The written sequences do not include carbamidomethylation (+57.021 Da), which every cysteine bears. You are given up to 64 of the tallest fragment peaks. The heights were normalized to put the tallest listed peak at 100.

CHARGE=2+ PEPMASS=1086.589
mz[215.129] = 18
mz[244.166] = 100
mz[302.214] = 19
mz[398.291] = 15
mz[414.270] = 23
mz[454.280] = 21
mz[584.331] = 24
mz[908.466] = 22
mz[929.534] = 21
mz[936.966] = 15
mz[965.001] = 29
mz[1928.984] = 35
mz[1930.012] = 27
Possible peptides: not identified
Observed mass: 2171.163 Da

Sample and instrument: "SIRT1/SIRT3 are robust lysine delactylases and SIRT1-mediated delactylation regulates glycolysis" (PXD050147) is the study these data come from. Sample from Homo sapiens. Conditions of this sample: strain: HepG2; material: cells; health: hepatoblastoma; genotype: SIRT1 knockout; extract: lysine lactylation peptide enrichment (pan anti-Kla). Enzyme: trypsin. Acquisition: HCD on Q Exactive HF.